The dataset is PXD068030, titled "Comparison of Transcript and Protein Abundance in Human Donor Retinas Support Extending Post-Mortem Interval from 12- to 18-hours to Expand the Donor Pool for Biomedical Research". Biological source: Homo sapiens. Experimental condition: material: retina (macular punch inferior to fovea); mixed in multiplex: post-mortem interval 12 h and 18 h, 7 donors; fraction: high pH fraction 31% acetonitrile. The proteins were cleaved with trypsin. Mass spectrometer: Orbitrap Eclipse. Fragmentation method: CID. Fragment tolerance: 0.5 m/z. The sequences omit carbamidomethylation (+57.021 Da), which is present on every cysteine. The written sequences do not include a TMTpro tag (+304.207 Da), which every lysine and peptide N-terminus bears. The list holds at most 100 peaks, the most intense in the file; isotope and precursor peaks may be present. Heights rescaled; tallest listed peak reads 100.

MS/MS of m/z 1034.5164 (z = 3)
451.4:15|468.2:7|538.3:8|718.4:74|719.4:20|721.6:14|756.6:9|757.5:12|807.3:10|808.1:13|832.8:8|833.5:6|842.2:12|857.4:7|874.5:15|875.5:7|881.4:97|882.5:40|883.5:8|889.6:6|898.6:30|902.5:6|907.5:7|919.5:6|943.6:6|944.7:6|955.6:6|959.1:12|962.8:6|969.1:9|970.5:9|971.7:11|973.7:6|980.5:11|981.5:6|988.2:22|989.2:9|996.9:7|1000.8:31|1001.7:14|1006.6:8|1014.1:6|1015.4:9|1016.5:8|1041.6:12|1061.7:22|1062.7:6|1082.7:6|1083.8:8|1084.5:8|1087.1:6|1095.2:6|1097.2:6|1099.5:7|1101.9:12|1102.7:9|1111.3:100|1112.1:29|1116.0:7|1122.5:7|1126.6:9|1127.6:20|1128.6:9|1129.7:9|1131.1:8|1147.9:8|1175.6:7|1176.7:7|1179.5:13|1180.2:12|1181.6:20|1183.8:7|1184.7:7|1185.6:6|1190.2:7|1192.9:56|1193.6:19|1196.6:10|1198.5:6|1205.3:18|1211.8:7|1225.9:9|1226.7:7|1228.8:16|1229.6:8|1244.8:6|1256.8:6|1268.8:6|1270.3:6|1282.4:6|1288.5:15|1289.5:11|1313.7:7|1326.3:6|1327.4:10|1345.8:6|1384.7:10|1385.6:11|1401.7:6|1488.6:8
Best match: none found
Neutral mass: 3100.527 Da